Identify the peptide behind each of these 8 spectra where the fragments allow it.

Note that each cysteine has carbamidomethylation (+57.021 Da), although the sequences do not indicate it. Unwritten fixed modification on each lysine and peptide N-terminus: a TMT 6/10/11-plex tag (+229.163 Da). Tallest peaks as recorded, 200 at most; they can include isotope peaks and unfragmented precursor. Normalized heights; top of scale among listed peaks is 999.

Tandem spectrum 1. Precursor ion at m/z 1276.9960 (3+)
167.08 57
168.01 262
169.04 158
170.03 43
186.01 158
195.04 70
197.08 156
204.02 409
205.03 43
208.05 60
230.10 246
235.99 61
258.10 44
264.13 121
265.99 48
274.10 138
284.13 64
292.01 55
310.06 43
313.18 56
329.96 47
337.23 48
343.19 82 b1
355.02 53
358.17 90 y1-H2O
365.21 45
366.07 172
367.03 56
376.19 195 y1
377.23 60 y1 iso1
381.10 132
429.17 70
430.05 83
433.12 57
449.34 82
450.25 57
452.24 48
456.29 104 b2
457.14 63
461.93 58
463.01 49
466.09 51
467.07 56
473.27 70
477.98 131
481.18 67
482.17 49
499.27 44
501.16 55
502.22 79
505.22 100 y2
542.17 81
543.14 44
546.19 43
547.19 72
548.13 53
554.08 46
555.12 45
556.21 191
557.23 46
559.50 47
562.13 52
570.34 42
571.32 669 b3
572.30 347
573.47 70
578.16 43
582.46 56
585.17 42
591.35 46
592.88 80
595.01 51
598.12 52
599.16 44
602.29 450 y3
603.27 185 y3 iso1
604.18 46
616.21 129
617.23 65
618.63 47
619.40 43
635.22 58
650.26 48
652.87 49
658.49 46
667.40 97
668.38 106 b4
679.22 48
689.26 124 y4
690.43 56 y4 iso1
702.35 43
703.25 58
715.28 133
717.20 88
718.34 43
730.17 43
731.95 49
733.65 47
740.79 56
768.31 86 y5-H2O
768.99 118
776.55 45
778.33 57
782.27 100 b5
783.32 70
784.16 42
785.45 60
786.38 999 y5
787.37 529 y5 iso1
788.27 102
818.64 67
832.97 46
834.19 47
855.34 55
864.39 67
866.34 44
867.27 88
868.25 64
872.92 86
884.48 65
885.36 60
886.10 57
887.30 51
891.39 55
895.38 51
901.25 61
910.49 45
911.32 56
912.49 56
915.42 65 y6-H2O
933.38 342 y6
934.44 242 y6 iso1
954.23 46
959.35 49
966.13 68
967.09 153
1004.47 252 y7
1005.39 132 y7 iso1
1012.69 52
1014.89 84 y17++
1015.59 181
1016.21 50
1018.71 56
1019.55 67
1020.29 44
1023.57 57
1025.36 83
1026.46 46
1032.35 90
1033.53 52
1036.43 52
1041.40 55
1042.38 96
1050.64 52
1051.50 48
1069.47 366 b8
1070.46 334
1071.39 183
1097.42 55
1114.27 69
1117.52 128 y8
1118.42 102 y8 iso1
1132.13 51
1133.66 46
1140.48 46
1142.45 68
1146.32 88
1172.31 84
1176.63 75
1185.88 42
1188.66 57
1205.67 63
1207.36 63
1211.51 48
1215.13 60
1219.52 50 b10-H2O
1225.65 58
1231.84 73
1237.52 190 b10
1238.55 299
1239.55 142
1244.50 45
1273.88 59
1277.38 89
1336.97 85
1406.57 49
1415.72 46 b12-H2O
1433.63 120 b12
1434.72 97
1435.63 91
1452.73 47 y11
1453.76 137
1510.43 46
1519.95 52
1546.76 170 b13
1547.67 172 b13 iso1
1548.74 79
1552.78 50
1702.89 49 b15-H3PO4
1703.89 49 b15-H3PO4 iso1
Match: ILDPNTGEPAPVLSS[Phospho]PPPADVSTFLAFPSPEK
Est. probability: 70%
Alternative assignments: ILDPNTGEPAPVLSSPPPADVS[Phospho]TFLAFPSPEK [15%]; ILDPNTGEPAPVLS[Phospho]SPPPADVSTFLAFPSPEK [10%]; ILDPNTGEPAPVLSSPPPADVST[Phospho]FLAFPSPEK [5%]
The fragments leave the site open.
Taxon: Homo sapiens

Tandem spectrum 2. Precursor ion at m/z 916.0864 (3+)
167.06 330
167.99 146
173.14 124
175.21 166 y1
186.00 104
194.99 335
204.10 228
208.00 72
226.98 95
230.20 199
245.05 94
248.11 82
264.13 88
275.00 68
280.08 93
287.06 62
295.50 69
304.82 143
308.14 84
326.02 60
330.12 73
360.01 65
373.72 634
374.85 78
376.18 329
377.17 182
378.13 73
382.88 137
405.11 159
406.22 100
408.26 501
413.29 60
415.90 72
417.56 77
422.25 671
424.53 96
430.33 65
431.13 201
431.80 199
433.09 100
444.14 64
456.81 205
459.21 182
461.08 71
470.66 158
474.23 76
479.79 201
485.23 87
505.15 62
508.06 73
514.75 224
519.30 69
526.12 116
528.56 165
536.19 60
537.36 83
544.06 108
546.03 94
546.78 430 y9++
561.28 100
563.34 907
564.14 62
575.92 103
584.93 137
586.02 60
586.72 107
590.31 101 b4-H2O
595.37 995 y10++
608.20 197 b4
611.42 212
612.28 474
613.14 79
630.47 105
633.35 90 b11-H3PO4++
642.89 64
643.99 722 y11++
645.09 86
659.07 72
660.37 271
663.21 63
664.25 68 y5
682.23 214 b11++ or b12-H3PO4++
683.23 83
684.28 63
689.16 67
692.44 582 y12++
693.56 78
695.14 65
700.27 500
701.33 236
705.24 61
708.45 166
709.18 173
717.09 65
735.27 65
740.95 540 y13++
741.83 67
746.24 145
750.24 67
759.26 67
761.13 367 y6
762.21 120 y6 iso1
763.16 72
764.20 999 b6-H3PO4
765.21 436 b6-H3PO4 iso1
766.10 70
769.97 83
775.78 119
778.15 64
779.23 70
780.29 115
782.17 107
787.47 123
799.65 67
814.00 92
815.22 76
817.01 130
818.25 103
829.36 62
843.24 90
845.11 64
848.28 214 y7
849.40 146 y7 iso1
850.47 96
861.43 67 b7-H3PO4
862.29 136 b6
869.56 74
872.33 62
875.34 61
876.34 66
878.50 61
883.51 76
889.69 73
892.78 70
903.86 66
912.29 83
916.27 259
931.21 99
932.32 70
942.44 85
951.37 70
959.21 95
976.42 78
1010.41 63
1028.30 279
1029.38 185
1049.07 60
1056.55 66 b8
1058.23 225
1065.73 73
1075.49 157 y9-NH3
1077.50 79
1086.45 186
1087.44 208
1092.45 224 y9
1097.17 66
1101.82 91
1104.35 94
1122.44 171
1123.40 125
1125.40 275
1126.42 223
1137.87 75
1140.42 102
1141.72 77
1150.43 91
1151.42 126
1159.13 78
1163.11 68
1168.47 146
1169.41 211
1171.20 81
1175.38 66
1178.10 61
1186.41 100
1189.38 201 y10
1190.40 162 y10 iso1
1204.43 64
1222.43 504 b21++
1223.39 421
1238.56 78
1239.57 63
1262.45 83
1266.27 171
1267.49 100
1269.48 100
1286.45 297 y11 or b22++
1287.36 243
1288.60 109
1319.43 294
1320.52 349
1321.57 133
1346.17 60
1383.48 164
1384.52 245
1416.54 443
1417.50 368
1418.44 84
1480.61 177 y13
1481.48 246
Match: GSSM[Oxidation]S[Phospho]SPPPLPPPPPM[Oxidation]SPSWSER
Est. probability: 45%
Alternative assignments: GSSM[Oxidation]SS[Phospho]PPPLPPPPPM[Oxidation]SPSWSER [45%]
The fragments leave the site open.

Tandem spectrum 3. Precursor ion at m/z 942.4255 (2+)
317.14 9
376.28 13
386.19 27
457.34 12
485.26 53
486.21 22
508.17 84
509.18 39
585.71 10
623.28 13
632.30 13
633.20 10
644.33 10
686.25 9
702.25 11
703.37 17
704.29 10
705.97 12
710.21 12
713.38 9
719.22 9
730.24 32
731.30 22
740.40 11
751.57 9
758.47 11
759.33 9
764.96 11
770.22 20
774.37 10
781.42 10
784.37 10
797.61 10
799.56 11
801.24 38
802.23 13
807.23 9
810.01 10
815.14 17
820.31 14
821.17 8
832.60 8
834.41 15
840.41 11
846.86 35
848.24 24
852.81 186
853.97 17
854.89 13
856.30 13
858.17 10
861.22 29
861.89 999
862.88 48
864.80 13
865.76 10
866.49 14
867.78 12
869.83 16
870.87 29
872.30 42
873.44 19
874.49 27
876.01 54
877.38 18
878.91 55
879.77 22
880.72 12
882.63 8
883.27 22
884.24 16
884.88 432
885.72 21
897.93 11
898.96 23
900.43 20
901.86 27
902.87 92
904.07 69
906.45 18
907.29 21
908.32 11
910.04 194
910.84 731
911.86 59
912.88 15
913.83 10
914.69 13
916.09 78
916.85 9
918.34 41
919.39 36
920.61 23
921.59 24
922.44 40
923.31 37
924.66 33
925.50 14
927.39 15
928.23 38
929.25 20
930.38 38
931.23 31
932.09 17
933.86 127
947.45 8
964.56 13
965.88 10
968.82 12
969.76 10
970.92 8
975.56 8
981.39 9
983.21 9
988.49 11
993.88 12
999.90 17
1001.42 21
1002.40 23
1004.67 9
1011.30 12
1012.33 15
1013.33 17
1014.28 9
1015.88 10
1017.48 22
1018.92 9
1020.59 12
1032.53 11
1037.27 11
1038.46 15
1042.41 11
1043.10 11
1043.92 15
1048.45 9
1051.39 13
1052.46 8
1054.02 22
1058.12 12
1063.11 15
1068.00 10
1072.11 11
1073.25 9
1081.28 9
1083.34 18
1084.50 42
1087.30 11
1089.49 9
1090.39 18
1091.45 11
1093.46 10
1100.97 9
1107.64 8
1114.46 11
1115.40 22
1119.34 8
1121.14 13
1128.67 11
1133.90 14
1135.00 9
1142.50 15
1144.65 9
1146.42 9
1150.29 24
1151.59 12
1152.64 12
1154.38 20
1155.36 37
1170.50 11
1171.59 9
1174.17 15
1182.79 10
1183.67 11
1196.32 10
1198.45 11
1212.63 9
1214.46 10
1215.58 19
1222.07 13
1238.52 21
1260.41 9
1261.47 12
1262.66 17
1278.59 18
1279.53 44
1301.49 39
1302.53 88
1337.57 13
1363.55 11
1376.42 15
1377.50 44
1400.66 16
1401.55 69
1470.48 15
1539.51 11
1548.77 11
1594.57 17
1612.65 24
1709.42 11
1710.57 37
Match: no reliable match

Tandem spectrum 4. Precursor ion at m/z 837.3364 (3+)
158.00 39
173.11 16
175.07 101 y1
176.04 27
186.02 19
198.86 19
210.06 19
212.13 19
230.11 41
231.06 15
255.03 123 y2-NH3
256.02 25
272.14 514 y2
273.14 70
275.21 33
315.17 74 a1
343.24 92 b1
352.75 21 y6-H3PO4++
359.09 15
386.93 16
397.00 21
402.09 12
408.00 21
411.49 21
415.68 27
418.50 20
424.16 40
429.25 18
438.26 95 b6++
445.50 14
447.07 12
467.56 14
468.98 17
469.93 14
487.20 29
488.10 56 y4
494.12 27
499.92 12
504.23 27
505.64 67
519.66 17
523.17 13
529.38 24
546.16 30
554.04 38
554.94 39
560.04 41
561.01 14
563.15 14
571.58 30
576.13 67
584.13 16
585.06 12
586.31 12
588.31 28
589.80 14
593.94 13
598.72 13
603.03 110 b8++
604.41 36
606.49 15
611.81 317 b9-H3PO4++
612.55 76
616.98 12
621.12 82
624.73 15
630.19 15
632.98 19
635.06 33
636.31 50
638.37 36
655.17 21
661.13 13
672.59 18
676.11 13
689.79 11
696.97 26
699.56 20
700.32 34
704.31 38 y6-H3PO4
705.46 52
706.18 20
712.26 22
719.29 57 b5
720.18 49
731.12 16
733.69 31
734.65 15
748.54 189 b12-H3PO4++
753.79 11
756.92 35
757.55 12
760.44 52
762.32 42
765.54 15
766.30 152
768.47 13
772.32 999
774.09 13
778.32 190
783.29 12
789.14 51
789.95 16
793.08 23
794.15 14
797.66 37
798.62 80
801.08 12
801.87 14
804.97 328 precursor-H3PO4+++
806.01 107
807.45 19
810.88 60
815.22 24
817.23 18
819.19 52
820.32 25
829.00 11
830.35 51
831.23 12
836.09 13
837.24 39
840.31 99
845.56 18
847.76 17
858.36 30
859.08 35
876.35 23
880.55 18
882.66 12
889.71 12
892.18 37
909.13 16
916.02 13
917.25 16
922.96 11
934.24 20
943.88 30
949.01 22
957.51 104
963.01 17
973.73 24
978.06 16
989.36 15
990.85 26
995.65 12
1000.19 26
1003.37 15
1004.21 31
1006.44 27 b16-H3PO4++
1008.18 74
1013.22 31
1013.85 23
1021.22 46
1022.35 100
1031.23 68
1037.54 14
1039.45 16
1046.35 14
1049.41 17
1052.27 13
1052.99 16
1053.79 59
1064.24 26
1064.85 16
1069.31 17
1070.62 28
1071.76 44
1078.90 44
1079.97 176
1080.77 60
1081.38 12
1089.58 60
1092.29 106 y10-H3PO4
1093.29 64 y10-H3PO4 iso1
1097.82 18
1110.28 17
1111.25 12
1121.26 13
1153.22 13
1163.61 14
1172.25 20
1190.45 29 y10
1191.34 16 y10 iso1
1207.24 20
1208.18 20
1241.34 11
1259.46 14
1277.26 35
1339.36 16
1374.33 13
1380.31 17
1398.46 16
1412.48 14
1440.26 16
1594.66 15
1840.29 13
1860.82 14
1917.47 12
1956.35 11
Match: LSSSDRYS[Phospho]DASDDS[Phospho]FSEPR
Est. probability: 85%
Alternative assignments: LSSSDRYS[Phospho]DASDDSFS[Phospho]EPR [5%]
The fragments leave the site open.
Theoretical neutral mass: 2508.9886 Da | Taxon: Homo sapiens | Order not shown by the fragments: S2-D5, Y7-S8, A10-F15, S16-E17

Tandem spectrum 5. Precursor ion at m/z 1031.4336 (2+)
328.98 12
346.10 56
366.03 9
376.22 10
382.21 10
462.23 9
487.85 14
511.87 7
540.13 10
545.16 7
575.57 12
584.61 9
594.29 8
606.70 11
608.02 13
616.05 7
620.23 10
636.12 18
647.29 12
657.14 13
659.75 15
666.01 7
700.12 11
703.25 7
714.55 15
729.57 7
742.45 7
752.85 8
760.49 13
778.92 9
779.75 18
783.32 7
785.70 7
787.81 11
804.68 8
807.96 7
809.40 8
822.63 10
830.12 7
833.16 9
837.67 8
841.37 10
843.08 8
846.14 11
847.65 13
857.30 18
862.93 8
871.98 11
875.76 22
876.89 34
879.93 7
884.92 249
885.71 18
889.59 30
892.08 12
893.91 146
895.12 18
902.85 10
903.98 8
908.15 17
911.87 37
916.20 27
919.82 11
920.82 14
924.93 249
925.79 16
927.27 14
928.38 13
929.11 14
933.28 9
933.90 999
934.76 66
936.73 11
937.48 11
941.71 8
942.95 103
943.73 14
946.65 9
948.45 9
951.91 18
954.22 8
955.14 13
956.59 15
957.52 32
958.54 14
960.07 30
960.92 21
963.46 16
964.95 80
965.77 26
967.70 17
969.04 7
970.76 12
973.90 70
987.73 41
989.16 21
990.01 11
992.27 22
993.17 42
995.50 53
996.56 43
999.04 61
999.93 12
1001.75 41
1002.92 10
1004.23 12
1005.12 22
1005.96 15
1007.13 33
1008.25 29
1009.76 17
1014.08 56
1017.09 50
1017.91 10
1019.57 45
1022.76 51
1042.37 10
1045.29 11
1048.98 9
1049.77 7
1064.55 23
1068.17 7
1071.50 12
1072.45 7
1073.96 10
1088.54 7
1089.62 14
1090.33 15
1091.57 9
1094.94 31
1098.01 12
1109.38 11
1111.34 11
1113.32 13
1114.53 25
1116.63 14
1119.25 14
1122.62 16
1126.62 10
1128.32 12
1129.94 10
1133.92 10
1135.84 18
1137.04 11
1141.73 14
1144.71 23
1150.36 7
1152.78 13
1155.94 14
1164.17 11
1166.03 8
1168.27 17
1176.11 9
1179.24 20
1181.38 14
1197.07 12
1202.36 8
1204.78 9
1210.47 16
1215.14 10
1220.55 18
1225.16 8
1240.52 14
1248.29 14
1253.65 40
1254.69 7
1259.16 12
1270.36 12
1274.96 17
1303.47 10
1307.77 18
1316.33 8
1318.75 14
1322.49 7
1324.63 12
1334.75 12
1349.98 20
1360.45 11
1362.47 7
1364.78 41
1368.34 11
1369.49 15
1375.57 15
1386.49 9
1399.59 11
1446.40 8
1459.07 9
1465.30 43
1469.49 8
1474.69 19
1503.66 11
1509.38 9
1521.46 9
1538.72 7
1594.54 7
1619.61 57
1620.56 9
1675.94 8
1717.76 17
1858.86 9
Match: unknown

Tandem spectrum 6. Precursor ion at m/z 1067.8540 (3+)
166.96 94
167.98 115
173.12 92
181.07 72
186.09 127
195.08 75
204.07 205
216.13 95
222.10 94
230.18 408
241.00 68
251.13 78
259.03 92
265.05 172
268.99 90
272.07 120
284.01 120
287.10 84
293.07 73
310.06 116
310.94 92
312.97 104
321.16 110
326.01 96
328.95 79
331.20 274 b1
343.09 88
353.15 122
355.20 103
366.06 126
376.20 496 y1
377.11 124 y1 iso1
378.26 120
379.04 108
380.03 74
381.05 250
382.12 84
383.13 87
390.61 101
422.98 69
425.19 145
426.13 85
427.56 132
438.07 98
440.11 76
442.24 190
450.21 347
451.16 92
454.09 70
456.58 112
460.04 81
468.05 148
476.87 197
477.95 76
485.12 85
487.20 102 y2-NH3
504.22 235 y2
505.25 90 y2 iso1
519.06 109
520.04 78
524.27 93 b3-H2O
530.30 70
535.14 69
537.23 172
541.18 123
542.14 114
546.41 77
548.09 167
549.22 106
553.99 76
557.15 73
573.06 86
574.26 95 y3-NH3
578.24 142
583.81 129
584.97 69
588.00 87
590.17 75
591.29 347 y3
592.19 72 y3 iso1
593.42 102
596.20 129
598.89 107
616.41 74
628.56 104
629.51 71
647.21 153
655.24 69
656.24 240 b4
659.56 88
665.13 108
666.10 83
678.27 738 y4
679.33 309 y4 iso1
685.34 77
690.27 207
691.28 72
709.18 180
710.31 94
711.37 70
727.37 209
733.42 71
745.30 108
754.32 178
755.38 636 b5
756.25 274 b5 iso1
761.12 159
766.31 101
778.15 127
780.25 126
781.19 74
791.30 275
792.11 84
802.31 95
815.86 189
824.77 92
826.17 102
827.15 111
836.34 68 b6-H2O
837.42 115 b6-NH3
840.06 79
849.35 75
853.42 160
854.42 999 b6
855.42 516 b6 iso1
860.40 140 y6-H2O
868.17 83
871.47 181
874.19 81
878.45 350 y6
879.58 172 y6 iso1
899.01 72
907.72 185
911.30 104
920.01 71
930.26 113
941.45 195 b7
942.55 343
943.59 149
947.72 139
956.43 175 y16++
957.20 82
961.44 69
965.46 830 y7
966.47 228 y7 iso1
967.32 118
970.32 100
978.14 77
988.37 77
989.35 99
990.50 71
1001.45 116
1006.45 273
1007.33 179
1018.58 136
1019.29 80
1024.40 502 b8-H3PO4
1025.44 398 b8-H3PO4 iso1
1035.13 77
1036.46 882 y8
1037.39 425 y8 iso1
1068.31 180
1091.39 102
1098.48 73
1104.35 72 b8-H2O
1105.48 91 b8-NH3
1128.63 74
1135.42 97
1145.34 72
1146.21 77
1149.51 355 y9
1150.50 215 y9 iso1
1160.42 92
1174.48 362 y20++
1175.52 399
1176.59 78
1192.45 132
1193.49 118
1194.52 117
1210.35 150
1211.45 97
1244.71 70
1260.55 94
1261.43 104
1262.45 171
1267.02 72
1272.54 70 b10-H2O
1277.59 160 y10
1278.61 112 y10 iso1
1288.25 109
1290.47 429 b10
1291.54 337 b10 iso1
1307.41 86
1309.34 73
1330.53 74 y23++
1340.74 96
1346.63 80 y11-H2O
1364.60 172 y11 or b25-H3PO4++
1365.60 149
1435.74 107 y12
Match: TPNNVVST[Phospho]PAPS[Phospho]PDASQLASSLSSQK
Est. probability: 80%
Alternative assignments: TPNNVVST[Phospho]PAPSPDAS[Phospho]QLASSLSSQK [10%]
The fragments leave the site open.
Taxon: Homo sapiens

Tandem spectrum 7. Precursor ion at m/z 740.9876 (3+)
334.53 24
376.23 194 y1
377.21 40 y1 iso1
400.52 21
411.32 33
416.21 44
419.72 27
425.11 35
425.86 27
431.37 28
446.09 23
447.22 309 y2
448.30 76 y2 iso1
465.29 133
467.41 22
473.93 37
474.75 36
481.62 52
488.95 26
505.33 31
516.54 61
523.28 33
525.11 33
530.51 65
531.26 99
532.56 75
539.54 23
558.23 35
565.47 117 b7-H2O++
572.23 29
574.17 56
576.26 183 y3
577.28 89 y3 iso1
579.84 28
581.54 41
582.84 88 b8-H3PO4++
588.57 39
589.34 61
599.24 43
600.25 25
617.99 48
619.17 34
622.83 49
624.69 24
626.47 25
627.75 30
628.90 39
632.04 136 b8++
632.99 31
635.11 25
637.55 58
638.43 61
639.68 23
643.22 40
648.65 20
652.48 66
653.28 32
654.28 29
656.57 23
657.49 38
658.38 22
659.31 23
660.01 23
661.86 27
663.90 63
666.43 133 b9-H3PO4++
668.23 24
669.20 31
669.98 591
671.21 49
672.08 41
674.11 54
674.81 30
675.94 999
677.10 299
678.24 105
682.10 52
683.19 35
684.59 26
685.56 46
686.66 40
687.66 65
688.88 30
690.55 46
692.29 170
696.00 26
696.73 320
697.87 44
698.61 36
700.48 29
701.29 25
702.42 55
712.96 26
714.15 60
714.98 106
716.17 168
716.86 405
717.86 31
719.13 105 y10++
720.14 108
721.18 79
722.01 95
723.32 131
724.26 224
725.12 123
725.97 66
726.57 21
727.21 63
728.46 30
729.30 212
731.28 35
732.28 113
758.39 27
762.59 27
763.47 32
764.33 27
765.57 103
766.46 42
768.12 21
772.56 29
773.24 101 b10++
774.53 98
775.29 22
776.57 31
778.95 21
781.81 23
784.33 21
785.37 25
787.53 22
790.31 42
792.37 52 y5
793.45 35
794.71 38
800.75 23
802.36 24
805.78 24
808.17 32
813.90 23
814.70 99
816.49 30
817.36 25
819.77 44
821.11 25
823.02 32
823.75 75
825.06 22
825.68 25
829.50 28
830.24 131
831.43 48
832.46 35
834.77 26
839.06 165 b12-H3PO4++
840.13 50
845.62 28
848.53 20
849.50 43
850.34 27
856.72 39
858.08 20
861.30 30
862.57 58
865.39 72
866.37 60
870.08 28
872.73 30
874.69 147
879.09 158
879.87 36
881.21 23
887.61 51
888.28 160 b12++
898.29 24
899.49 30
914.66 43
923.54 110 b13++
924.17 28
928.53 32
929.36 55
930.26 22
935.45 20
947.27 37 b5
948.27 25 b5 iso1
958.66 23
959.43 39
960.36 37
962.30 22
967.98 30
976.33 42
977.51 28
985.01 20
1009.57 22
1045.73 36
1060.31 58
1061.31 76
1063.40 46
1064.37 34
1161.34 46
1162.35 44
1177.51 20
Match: YS[Phospho]HSYLSDS[Phospho]DTEAK
Est. probability: 60%
Alternative assignments: YS[Phospho]HSYLS[Phospho]DSDTEAK [25%]; YSHS[Phospho]YLSDS[Phospho]DTEAK [10%]
The fragments leave the site open.
Taxon: Homo sapiens

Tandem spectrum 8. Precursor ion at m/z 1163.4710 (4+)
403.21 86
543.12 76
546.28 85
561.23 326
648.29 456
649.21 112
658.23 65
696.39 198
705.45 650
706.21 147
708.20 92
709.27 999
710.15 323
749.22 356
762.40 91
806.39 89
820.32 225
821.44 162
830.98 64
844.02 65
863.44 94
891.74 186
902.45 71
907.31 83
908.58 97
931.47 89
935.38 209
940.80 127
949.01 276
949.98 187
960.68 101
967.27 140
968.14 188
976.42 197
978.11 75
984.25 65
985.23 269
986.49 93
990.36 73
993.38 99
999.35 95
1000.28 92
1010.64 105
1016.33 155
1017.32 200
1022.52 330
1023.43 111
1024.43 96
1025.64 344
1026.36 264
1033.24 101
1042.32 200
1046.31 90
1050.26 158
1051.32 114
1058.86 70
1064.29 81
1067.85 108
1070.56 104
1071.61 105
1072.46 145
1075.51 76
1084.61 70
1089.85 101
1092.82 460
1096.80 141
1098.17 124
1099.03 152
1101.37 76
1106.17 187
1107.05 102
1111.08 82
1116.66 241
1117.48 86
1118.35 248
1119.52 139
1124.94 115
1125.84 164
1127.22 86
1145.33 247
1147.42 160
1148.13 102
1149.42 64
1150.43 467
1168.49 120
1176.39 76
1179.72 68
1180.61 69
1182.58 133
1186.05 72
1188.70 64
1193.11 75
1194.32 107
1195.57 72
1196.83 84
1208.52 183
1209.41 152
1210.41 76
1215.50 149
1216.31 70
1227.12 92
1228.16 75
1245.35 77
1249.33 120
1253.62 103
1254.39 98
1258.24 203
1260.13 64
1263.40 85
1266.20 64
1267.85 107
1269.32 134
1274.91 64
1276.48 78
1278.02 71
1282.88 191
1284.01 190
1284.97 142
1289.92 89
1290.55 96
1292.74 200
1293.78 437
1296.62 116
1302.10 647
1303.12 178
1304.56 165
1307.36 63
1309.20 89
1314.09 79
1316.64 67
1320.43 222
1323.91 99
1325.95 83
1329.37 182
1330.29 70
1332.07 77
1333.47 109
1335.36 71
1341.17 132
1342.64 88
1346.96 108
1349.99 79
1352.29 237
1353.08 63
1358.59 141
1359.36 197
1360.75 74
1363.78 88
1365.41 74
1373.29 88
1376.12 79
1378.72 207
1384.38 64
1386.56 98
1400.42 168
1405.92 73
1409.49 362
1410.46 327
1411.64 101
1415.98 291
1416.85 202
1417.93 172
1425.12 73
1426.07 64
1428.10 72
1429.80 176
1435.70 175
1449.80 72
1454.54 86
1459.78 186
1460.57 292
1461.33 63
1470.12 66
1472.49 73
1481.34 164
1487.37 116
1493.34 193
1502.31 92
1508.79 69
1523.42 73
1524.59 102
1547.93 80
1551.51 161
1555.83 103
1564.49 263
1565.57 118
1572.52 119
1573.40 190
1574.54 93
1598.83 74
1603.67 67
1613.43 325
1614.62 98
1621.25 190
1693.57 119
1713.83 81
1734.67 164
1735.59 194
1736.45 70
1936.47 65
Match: unassigned

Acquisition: Organism: Homo sapiens. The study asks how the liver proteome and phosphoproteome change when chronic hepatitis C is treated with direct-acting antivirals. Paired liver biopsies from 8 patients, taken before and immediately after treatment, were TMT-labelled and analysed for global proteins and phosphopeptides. The data come from Orbitrap Fusion. Fragment masses are of low resolution, good to about 0.5 m/z.